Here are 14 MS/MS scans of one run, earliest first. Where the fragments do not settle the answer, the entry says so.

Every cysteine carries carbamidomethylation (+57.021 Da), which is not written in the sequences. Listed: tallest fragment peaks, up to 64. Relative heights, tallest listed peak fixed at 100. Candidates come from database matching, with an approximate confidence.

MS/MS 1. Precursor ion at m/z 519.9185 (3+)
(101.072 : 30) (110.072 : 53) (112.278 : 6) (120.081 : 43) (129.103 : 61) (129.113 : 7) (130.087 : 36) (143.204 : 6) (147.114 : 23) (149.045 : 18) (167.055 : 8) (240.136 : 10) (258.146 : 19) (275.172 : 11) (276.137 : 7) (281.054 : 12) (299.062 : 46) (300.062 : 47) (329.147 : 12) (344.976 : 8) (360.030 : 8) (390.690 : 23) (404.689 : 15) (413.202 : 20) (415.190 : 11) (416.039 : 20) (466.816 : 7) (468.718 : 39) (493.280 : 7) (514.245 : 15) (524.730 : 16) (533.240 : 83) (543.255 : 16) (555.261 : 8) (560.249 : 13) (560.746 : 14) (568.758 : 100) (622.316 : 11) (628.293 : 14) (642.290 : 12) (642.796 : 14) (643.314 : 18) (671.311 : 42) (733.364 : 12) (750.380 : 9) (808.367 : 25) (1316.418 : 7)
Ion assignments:
imm(Q)	101.07
imm(H)	110.07
imm(F)	120.08
y1-H2O	129.10
a1	129.11
y1-NH3	130.09
y1	147.11
y2-NH3	258.15
y2	275.17
int FQ	276.14
int QEA	329.15
b6^2	404.69
b3	415.19
b7^2	468.72
y4	493.28
p-NH3^3	514.25
b8-NH3^2	524.73
b8^2	533.24
b4	543.26
b9-NH3^2	560.25
b9-NH3^2+i	560.75
b9^2	568.76
y5	622.32
y10-NH3^2	628.29
b10^2	642.29
b10^2+i	642.80
a5	643.31
b5	671.31
y6-NH3	733.36
y6	750.38
b6	808.37
Sequence: REEQQHQEAFQK
Certainty: 99%
Other candidates: n/a
Matched intensity: 76%; Neutral mass: 1556.734 Da; Residues whose order the peaks leave open: R1-E3

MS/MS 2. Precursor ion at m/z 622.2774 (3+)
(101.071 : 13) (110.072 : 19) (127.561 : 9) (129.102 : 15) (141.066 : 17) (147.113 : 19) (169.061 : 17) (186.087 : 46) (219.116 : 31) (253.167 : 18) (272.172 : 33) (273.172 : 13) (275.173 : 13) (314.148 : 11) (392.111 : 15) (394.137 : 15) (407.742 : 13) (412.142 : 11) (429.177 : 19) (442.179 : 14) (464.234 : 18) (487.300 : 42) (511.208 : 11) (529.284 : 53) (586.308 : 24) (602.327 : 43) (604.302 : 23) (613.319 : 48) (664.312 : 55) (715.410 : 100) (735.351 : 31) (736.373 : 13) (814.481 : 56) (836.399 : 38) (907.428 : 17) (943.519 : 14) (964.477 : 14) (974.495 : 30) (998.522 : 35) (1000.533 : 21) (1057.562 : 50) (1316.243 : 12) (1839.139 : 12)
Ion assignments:
imm(Q)	101.07
y1-H2O	129.10
y1	147.11
b2-NH3	169.06
b2	186.09
b3	314.15
y4	464.23
y6	664.31
y7	735.35
y8	836.40
y9	907.43
Sequence: ANQNEENTGATAAETSEK
Certainty: 99%
Other candidates: n/a
Matched intensity: 25%; Neutral mass: 1863.810 Da; Residues whose order the peaks leave open: A1-N2, N4-G9, A13-E14, T15-E17

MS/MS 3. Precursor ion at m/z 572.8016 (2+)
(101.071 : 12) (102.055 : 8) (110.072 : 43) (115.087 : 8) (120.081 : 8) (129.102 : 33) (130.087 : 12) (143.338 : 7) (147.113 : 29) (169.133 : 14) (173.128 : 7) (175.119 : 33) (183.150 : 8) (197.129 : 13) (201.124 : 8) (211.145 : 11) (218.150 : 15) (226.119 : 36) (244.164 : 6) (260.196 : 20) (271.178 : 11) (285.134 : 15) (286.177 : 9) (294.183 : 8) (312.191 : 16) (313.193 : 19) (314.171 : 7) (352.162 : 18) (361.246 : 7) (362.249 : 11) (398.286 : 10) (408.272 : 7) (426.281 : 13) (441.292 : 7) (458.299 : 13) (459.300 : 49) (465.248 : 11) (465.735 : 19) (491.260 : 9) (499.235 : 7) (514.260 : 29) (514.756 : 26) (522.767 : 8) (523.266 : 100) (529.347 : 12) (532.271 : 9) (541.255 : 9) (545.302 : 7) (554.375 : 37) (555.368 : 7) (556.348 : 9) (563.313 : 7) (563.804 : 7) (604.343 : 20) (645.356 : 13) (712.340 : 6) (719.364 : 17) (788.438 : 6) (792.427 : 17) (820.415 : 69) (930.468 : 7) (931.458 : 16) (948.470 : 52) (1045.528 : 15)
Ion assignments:
imm(Q)	101.07
a2	169.13
y1	175.12
b2	197.13
int PQ	226.12
y8-H2O^2	465.74
y4	491.26
y9-H2O^2	514.26
y9-NH3^2	514.76
y9^2	523.27
b5	541.26
p-H2O^2	563.80
y5	604.34
y6	719.36
y7	820.42
y8-H2O	930.47
y8-NH3	931.46
y8	948.47
y9	1045.53
Sequence: VPQTDLNTTR
Certainty: 99%
Other candidates: n/a
Matched intensity: 46%; Neutral mass: 1143.589 Da; Residues whose order the peaks leave open: N7-T9

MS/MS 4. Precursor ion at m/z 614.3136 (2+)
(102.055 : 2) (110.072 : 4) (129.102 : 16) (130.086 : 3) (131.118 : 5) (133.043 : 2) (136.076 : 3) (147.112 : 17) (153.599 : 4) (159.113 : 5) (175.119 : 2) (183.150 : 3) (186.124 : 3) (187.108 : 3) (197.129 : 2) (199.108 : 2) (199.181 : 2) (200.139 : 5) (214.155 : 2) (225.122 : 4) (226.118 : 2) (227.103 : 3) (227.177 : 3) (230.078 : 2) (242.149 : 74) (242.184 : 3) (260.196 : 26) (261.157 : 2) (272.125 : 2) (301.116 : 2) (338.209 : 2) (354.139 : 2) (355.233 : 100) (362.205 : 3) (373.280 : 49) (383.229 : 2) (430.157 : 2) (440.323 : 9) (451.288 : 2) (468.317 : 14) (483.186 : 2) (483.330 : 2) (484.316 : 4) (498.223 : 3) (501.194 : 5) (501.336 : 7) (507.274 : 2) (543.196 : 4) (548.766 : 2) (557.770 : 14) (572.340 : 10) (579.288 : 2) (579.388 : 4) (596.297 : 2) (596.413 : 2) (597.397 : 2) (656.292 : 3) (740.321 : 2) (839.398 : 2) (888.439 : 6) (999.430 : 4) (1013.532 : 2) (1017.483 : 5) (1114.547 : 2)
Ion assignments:
imm(E)	102.06
y1-H2O	129.10
y1-NH3	130.09
y1	147.11
a2	183.15
y2	261.16
y3	362.21
y10-H2O^2	548.77
y10^2	557.77
y5	572.34
b6	656.29
y8	888.44
y9	1017.48
y10	1114.55
Sequence: LPESNDPLTNK
Certainty: 90%
Other candidates: n/a
Matched intensity: 18%; Neutral mass: 1226.613 Da; Residues whose order the peaks leave open: S4-D6, P7-L8

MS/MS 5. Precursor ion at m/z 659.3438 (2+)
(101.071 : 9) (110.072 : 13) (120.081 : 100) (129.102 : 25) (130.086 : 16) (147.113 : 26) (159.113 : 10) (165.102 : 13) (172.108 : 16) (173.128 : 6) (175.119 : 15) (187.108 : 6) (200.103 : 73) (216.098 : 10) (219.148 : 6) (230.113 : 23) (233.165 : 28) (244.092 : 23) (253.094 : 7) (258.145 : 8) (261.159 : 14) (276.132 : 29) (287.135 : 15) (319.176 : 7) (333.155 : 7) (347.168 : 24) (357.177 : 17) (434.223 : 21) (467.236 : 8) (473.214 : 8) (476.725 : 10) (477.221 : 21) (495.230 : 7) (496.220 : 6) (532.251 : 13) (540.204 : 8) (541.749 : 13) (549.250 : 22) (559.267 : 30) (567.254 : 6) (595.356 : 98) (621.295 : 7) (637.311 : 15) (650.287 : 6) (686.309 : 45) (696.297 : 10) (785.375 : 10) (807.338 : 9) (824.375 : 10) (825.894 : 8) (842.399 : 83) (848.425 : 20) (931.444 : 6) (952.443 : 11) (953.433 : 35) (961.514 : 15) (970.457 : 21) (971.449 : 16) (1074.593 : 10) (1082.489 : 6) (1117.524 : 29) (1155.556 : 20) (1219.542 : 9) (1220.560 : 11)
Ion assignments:
imm(H)	110.07
y1-H2O	129.10
y1-NH3	130.09
y1	147.11
a2	216.10
b2	244.09
b3	357.18
y5	621.30
y7	848.43
y8	961.51
y9	1074.59
Sequence: NELINLSSHYK
Certainty: 90%
Other candidates: n/a
Matched intensity: 15%; Neutral mass: 1316.673 Da; Residues whose order the peaks leave open: N1-E2, N5-L6, S7-Y10

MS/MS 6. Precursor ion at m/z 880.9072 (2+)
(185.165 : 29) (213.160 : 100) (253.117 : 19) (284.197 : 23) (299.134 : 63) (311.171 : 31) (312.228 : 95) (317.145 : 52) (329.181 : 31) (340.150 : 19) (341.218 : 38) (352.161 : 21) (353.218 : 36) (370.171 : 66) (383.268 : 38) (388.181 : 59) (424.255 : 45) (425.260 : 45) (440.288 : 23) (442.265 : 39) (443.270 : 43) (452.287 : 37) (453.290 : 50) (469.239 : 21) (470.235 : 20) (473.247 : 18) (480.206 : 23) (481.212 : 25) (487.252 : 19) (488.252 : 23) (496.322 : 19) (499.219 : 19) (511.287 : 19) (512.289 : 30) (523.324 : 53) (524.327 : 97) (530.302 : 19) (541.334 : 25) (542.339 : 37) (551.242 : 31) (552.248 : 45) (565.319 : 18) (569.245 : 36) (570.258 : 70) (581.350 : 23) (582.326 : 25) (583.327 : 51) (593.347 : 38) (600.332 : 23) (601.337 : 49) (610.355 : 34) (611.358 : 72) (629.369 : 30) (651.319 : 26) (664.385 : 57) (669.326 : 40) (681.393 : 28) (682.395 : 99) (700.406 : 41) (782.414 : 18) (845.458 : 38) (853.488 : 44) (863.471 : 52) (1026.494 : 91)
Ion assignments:
y4	473.25
y5-H2O	570.26
y9	1026.49
Sequence: VEDYDLPQVNDSPNR
Certainty: 60%
Other candidates: anything else, 40%
Neutral mass: 1759.800 Da

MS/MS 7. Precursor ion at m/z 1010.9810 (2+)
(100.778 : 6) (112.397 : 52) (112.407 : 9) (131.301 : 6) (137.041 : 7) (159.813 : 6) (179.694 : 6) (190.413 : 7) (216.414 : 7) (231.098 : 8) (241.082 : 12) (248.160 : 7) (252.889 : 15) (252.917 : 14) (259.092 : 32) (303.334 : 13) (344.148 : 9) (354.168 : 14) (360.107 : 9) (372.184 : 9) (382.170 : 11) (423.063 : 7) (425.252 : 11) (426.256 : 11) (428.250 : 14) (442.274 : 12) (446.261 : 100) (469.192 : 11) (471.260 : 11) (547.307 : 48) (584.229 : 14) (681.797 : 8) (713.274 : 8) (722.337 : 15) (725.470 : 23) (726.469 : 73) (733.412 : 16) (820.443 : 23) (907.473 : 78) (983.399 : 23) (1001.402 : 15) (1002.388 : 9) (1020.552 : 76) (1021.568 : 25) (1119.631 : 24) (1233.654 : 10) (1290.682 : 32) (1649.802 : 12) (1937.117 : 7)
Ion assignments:
a2	231.10
b2-H2O	241.08
y2	248.16
b2	259.09
int LDD	344.15
b3-H2O	354.17
b3	372.18
y4-H2O	428.25
y4	446.26
b4-H2O	469.19
y5	547.31
b5-H2O	584.23
b6-H2O	713.27
y7	733.41
y8	820.44
y9	907.47
b9-H2O	983.40
b9	1001.40
y10	1020.55
y11	1119.63
y12	1233.65
y13	1290.68
y16	1649.80
Sequence: EELDDEGNVISSSVTPTTK
Certainty: 99%
Other candidates: n/a
Matched intensity: 61%; Neutral mass: 2019.947 Da; Residues whose order the peaks leave open: D4-E6, S13-V14, P16-T17, T18-K19

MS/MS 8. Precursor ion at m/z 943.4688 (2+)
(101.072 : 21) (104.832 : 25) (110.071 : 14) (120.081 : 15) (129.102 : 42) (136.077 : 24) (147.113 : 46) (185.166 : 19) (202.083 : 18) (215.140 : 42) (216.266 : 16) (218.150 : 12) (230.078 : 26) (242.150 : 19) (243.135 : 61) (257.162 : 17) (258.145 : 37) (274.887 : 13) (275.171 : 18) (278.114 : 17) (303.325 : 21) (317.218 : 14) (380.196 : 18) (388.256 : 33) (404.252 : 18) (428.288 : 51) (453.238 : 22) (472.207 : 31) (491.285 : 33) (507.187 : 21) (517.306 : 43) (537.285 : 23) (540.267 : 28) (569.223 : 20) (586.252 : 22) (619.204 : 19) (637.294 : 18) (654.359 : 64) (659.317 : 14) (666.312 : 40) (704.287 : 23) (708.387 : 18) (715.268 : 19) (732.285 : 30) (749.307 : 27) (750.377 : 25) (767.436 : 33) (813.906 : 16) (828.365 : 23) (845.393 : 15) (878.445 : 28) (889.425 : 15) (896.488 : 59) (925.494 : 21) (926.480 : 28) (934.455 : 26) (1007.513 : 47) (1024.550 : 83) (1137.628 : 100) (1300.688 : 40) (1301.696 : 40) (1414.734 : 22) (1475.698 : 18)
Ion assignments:
imm(Q)	101.07
imm(H)	110.07
y1-H2O	129.10
imm(Y)	136.08
y1	147.11
int ND-CO	202.08
a2	215.14
int ND	230.08
int IQ	242.15
b2	243.14
y2-H2O	257.16
y2-NH3	258.15
y2	275.17
int NY	278.11
int EIH	380.20
y3	388.26
b4	472.21
int NDNY	507.19
y4	517.31
b5-NH3	569.22
b5	586.25
y5	654.36
b6-NH3	732.29
b6	749.31
y6	767.44
y13-NH3^2	813.91
y7	896.49
p-H2O^2	934.46
y8-NH3	1007.51
y8	1024.55
y9	1137.63
y10	1300.69
y10+i	1301.70
y11	1414.73
Sequence: IENDNYIQEIHELQK
Certainty: 99%
Other candidates: n/a
Matched intensity: 65%; Neutral mass: 1884.923 Da; Residues whose order the peaks leave open: I1-E2, N3-D4

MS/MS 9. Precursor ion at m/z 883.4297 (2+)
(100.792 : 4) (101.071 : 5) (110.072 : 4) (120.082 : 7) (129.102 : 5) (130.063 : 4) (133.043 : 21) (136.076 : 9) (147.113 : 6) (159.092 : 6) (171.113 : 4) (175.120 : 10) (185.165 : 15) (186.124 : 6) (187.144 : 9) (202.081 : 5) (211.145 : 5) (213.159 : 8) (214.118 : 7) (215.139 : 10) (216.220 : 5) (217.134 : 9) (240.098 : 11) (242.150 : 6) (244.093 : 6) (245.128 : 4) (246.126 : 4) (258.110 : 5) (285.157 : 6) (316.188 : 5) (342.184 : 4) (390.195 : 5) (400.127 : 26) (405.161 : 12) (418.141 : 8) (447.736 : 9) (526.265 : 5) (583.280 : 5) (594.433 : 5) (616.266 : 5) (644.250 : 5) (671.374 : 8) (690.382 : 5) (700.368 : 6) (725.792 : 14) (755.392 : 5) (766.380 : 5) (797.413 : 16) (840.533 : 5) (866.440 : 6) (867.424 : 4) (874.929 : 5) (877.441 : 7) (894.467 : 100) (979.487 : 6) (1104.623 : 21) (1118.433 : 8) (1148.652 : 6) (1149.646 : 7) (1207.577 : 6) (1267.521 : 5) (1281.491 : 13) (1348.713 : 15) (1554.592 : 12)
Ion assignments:
imm(Q)	101.07
imm(F)	120.08
y1-H2O	129.10
imm(C(cam))	133.04
y1	147.11
int NV-CO	186.12
int PL	211.15
int NV	214.12
int PF-CO	217.13
b2-H2O	240.10
int NE	244.09
int PF	245.13
b2	258.11
y3	390.20
b3-H2O	400.13
int CPF	405.16
b3	418.14
y8^2	447.74
b5-H2O	644.25
y6	700.37
y7	797.41
p-NH3^2	874.93
y8-NH3	877.44
y8	894.47
y10	1104.62
y12	1348.71
Sequence: EQCPFPLPPPNVNEK
Certainty: 99%
Other candidates: n/a
Matched intensity: 57%; Neutral mass: 1764.845 Da; Residues whose order the peaks leave open: E1-Q2, P4-F5, P6-L7, P10-V12, N13-E14

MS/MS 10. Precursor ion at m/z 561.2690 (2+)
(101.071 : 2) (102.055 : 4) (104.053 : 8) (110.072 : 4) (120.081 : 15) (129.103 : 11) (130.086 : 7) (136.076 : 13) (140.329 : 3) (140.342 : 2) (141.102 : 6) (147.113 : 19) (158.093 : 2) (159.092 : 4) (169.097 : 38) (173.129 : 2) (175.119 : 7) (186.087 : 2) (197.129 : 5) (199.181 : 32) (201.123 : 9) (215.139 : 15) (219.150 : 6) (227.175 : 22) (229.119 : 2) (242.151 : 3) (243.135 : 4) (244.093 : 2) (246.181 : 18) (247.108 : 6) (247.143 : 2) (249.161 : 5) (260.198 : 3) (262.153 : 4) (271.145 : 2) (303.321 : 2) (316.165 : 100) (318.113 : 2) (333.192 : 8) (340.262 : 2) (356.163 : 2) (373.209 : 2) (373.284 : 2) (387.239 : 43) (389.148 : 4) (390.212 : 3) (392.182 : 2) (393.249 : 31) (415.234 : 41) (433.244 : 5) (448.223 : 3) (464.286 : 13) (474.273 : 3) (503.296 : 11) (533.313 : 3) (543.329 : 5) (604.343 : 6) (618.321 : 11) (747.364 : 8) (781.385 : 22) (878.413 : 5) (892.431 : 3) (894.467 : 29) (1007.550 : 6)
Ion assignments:
imm(Q)	101.07
imm(E)	102.06
y1-H2O	129.10
y1-NH3	130.09
imm(Y)	136.08
y1	147.11
a2	247.11
y2	260.20
y3	373.28
b3	389.15
y4	533.31
y5	604.34
Sequence: [Gln->pyro-Glu]-QYNEACLLK
Certainty: 90%
Other candidates: n/a
Matched intensity: 12%; Neutral mass: 1120.523 Da; Residues whose order the peaks leave open: Q1-N3

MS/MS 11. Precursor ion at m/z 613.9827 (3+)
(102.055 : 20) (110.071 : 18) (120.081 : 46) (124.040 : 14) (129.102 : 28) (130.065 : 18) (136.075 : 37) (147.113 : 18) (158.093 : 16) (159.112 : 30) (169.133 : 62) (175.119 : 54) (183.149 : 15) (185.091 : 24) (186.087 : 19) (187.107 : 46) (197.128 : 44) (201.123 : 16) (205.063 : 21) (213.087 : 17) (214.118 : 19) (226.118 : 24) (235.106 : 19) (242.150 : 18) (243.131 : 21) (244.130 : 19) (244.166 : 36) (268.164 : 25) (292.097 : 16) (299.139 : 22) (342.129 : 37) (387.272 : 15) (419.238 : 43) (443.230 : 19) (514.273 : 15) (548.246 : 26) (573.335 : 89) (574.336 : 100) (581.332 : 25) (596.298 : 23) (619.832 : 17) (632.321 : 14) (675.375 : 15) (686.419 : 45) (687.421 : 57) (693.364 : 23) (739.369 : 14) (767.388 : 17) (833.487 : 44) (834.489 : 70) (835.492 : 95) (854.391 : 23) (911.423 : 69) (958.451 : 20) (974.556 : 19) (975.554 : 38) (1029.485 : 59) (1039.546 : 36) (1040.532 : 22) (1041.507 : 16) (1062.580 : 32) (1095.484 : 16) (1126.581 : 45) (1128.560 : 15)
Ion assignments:
imm(E)	102.06
imm(H)	110.07
imm(F)	120.08
y1-NH3	158.09
y1	175.12
a2	185.09
b2	213.09
b3	342.13
y12^2	619.83
y6	675.38
y13^2	693.36
Sequence: DPELFGLAANHTLASQR
Certainty: 90%
Other candidates: n/a
Matched intensity: 14%; Neutral mass: 1838.926 Da; Residues whose order the peaks leave open: D1-P2, G6-H11, T12-Q16

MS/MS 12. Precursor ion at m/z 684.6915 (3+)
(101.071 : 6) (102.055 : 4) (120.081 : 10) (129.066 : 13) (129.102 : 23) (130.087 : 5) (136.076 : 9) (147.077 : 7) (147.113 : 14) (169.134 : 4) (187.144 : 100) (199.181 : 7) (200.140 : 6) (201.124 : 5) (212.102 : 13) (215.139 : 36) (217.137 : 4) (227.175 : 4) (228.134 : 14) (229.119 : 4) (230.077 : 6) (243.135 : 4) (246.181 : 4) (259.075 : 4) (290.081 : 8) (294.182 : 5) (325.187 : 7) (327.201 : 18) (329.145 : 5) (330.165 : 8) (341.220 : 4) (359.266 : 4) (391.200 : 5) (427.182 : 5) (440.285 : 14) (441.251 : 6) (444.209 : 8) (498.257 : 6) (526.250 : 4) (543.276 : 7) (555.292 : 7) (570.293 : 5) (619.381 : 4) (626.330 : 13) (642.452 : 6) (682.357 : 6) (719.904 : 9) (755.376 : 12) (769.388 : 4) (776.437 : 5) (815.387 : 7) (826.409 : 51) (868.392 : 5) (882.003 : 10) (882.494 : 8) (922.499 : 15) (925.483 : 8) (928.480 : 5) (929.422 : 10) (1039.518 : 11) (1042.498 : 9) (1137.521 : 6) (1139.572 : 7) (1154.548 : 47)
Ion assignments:
a1	102.06
imm(F)	120.08
y1-H2O	129.10
y1-NH3	130.09
y1	147.11
b2	290.08
y13^2	719.90
y14^2	776.44
y16^2	882.00
y8	922.50
Sequence: ECPNIAGFIKPHIDEALK
Certainty: 90%
Other candidates: n/a
Matched intensity: 15%; Neutral mass: 2051.053 Da; Residues whose order the peaks leave open: E1-C2, P3-N4, A6-K10, P11-L17

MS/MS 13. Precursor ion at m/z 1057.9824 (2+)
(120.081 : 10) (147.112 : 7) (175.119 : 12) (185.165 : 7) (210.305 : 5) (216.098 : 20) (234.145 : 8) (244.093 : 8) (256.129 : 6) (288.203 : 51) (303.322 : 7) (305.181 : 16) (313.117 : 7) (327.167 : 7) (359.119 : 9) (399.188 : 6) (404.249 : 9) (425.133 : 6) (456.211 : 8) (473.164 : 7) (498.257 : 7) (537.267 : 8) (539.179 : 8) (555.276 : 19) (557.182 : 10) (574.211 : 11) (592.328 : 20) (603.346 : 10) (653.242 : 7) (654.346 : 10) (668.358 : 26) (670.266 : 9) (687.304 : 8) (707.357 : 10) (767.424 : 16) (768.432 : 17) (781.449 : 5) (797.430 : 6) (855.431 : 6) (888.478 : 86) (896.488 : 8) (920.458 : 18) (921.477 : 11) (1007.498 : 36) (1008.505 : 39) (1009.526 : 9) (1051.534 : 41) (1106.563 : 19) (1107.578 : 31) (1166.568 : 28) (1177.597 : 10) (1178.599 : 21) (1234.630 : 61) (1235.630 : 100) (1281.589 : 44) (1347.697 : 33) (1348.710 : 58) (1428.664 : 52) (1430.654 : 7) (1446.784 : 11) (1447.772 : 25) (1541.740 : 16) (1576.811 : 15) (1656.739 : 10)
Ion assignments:
imm(F)	120.08
y1	175.12
b2	216.10
y2	288.20
b3-NH3	313.12
int NED	359.12
int NNED	473.16
b5-NH3	557.18
b5	574.21
y5	603.35
b6-NH3	670.27
y8	888.48
y9	1051.53
y10	1166.57
y11	1281.59
y12	1428.66
y13	1541.74
Sequence: TNNEDLFDDYPSTSLDIR
Certainty: 99%
Other candidates: n/a
Matched intensity: 35%; Neutral mass: 2113.950 Da; Residues whose order the peaks leave open: T1-N2, N3-D5, P11-T13, S14-D16

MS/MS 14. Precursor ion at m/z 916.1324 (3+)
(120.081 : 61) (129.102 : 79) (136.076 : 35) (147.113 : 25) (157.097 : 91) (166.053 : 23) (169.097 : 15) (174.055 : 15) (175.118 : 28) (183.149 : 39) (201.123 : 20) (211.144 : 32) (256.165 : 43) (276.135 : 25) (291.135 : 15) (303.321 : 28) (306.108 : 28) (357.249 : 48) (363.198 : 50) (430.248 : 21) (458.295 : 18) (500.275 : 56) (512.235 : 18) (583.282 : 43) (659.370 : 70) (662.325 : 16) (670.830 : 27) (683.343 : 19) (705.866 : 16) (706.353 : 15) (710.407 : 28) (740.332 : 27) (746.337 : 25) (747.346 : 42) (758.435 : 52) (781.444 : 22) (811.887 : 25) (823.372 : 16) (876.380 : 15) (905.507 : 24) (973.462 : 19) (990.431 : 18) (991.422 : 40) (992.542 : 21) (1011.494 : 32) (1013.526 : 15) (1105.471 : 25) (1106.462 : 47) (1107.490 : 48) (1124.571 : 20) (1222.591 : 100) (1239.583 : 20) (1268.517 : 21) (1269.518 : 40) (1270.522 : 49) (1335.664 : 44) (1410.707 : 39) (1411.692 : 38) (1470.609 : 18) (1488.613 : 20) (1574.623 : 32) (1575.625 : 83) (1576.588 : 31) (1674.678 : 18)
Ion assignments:
imm(F)	120.08
y1-H2O	129.10
y1	147.11
y3	357.25
y4	458.30
b4	500.28
int PIADD	512.24
y6	659.37
b12-NH3^2	662.33
b12^2	670.83
b13^2	706.35
b6	710.41
y7	758.44
b7	781.44
y15^2	811.89
y8	905.51
y9	992.54
b9	1011.49
b10	1124.57
y11	1222.59
y12	1335.66
b13	1411.69
Sequence: KEELPIADDLDTAIDDSFVSNTPIK
Certainty: 99%
Other candidates: n/a
Matched intensity: 39%; Neutral mass: 2745.375 Da; Residues whose order the peaks leave open: K1-L4, P5-I6, D11-T12, S20-N21, P23-I24

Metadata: Cleavage enzyme: trypsin. Fragmentation: HCD.